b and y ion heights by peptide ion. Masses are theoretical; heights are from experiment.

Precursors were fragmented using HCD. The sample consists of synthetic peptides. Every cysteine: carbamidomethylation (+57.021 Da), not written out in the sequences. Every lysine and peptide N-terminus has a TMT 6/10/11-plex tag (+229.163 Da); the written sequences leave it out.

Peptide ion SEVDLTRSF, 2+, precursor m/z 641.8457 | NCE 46
	166.086 | 9 = y(1)+
	253.118 | 6 = y(2)+
	317.202 | 10 = b(1)+
	409.219 | 5 = y(3)+
	446.245 | 32 = b(2)+
	510.267 | 3 = y(4)+
	515.790 | 1 = b(7)++
	545.313 | 16 = b(3)+
	559.306 | 4 = b(8)++
	623.351 | 28 = y(5)+
	660.340 | 100 = b(4)+
	738.378 | 3 = y(6)+
	773.424 | 11 = b(5)+
	837.446 | 5 = y(7)+
	874.472 | 4 = b(6)+
	966.489 | 1 = y(8)+

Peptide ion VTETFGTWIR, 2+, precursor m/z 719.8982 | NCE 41
	175.119 | 100 = y(1)+
	288.203 | 12 = y(2)+
	329.239 | 45 = b(1)+
	430.286 | 18 = b(2)+
	474.282 | 9 = y(3)+
	559.329 | 40 = b(3)+
	575.330 | 4 = y(4)+
	632.352 | 14 = y(5)+
	660.377 | 47 = b(4)+
	807.445 | 21 = b(5)+
	864.466 | 45 = b(6)+
	880.468 | 27 = y(7)+
	965.514 | 37 = b(7)+
	1009.510 | 11 = y(8)+
	1110.558 | 34 = y(9)+
	1151.593 | 4 = b(8)+

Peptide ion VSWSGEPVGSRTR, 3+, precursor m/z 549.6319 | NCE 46
	175.119 | 67 = y(1)+
	216.638 | 1 = y(3)++
	260.154 | 5 = y(4)++
	276.167 | 20 = y(2)+
	288.664 | 8 = y(5)++
	329.239 | 82 = b(1)+
	338.198 | 8 = y(6)++
	386.725 | 76 = y(7)++
	416.271 | 100 = b(2)+
	432.268 | 3 = y(3)+
	451.246 | 3 = y(8)++
	479.757 | 3 = y(9)++
	519.300 | 15 = y(4)+
	523.273 | 7 = y(10)++
	576.321 | 29 = y(5)+
	602.350 | 42 = b(3)+
	659.829 | 9 = y(12)++
	675.390 | 14 = y(6)+
	689.382 | 54 = b(4)+
	746.403 | 77 = b(5)+
	772.442 | 26 = y(7)+
	875.446 | 41 = b(6)+
	901.485 | 2 = y(8)+
	958.506 | 5 = y(9)+
	972.499 | 1 = b(7)+
	1045.538 | 7 = y(10)+
	1215.621 | 2 = b(10)+
	1318.650 | 2 = y(12)+

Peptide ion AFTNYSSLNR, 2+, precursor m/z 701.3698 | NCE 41
	175.119 | 100 = y(1)+
	289.162 | 14 = y(2)+
	301.207 | 71 = b(1)+
	402.246 | 8 = y(3)+
	448.276 | 43 = b(2)+
	489.278 | 10 = y(4)+
	549.323 | 27 = b(3)+
	576.310 | 14 = y(5)+
	663.366 | 92 = b(4)+
	739.373 | 13 = y(6)+
	826.430 | 28 = b(5)+
	853.416 | 11 = y(7)+
	913.462 | 21 = b(6)+
	954.464 | 18 = y(8)+
	1000.494 | 13 = b(7)+
	1101.532 | 18 = y(9)+
	1113.578 | 2 = b(8)+

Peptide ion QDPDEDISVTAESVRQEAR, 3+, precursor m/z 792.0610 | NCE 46
	175.119 | 36 = y(1)+
	246.156 | 44 = y(2)+
	252.132 | 2 = y(4)++
	358.229 | 34 = b(1)+
	375.199 | 3 = y(3)+
	423.233 | 5 = y(7)++
	473.256 | 100 = b(2)+
	503.257 | 10 = y(4)+
	523.273 | 2 = y(9)++
	570.308 | 4 = b(3)+
	666.847 | 2 = y(12)++
	685.335 | 27 = b(4)+
	723.389 | 5 = y(13)++
	814.378 | 8 = b(5)+
	845.424 | 2 = y(15)++
	929.405 | 38 = b(6)+
	951.464 | 3 = y(17)++
	1042.489 | 3 = b(7)+

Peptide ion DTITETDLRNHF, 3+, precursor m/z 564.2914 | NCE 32
	166.086 | 33 = y(1)+
	303.145 | 11 = y(2)+
	343.690 | 56 = y(5)++
	345.197 | 11 = b(1)+
	446.245 | 67 = b(2)+
	451.728 | 17 = y(7)++
	559.329 | 89 = b(3)+
	566.773 | 11 = y(9)++
	573.289 | 11 = y(4)+
	637.843 | 28 = b(9)++
	660.377 | 44 = b(4)+
	686.373 | 50 = y(5)+
	694.865 | 100 = b(10)++
	763.394 | 67 = b(11)++
	789.419 | 44 = b(5)+
	801.400 | 33 = y(6)+
	902.448 | 44 = y(7)+
	1005.494 | 67 = b(7)+
	1031.490 | 28 = y(8)+
	1132.538 | 17 = y(9)+

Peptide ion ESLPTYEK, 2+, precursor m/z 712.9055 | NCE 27
	359.213 | 25 = b(1)+
	376.276 | 25 = y(1)+
	446.245 | 25 = b(2)+
	559.329 | 100 = b(3)+
	866.482 | 100 = y(5)+

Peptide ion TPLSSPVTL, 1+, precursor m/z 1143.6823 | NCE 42
	132.102 | 1 = y(1)+
	233.150 | 12 = y(2)+
	331.218 | 100 = b(1)+
	332.218 | 1 = y(3)+
	428.271 | 4 = b(2)+
	429.271 | 4 = y(4)+
	541.355 | 26 = b(3)+
	628.387 | 23 = b(4)+
	715.419 | 8 = b(5)+

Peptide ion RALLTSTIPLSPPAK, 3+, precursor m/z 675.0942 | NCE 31
	272.686 | 16 = y(3)++
	321.213 | 100 = y(4)++
	364.729 | 11 = y(5)++
	376.276 | 8 = y(1)+
	436.282 | 3 = b(6)++
	447.313 | 6 = y(2)+
	469.797 | 20 = y(7)++
	486.806 | 39 = b(7)++
	526.339 | 2 = y(8)++
	543.348 | 70 = b(8)++
	544.366 | 49 = y(3)+
	570.393 | 2 = b(3)+
	591.874 | 20 = b(9)++
	641.418 | 96 = y(4)+
	648.416 | 29 = b(10)++
	691.932 | 40 = b(11)++
	727.445 | 2 = y(12)++
	728.450 | 37 = y(5)+
	740.458 | 2 = b(12)++
	841.534 | 8 = y(6)+
	871.556 | 2 = b(6)+
	938.587 | 46 = y(7)+
	972.604 | 20 = b(7)+
	1085.688 | 52 = b(8)+
	1295.825 | 7 = b(10)+
	1382.857 | 20 = b(11)+

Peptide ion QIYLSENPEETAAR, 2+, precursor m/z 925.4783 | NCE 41
	175.119 | 36 = y(1)+
	246.156 | 6 = y(2)+
	317.193 | 9 = y(3)+
	358.229 | 100 = b(1)+
	418.241 | 23 = y(4)+
	444.215 | 2 = y(8)++
	471.313 | 45 = b(2)+
	547.283 | 17 = y(5)+
	634.376 | 37 = b(3)+
	676.326 | 2 = y(6)+
	747.460 | 18 = b(4)+
	773.379 | 16 = y(7)+
	834.492 | 10 = b(5)+
	887.422 | 13 = y(8)+
	963.535 | 11 = b(6)+
	1016.464 | 4 = y(9)+
	1077.578 | 11 = b(7)+
	1103.496 | 10 = y(10)+
	1216.580 | 7 = y(11)+
	1379.644 | 9 = y(12)+
	1492.728 | 5 = y(13)+